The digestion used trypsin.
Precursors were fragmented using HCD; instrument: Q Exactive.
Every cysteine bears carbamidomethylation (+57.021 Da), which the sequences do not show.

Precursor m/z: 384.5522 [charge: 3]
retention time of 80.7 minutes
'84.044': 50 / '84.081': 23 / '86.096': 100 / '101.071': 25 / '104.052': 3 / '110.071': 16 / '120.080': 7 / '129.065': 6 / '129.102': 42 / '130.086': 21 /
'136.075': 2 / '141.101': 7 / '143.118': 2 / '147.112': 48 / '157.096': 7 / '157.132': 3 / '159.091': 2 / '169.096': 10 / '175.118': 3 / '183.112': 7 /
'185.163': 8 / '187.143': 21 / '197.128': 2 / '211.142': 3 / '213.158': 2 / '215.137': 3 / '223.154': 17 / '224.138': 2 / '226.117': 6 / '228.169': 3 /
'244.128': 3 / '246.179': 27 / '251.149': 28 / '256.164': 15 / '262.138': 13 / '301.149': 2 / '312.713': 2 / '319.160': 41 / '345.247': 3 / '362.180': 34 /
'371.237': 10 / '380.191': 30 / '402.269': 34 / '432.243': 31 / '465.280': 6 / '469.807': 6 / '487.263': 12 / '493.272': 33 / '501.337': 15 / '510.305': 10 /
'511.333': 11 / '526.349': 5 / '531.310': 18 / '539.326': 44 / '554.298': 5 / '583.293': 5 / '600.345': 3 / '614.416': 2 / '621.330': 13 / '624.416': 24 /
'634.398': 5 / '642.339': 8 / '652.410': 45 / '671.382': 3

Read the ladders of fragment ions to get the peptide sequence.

The precursor ion (m/z 384.5522, charge 3+) has a neutral mass of 1150.635 Da.

The y ions, taken from the C-terminus, build up from water plus a proton (19.018):
y1 147.112: +128.094 = K
y2 262.138: +115.026 = D
y3 319.160: +57.022 = G
y4 432.243: +113.083 = L/I
y5 531.310: +99.067 = V
Last y ion to MH+: 620.33 = a gap that this step does not resolve

b-ion series, N-terminus onward, starting at 1.007 (a proton):
b2 251.149: +250.142 = a gap consistent with H + L/I
b3 380.191: +129.042 = E
b4 493.272: +113.081 = L/I
b5 621.330: +128.058 = Q

So far the sequence reads <250.142>ELQVLGDK, with masses in place of the unread parts. L = Leu or Ile.

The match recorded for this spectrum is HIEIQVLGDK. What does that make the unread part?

The gap of 250.142 is HI, calculated 250.143.
Calculated mass 1150.635 Da; observed 1150.635 Da.

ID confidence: almost certain, 99%
Identified fragments: E-H2O immonium at 84.044, K-NH3 immonium at 84.081, L/I immonium at 86.096, Q immonium at 101.071, H immonium at 110.071, y1-H2O at 129.102, y1-NH3 at 130.086, y1 at 147.112, int VL-CO at 185.163, int VL at 213.158, a2 at 223.154, y2-H2O at 244.128, b2 at 251.149, y2 at 262.138, y3-H2O at 301.149, y3 at 319.160, b3-H2O at 362.180, b3 at 380.191, y4 at 432.243, a4 at 465.280, b4 at 493.272, y5 at 531.310, b5 at 621.330, y6-NH3 at 642.339
Further peaks fit a co-eluting peptide: TLRPALVGVVK, charge 3, m/z 384.92; its peaks: b2 at 215.137, y2 at 246.179, y3 at 345.247, b3 at 371.237, y4 at 402.269, y5 at 501.337, b5 at 539.326, y6 at 614.416, b6 at 652.410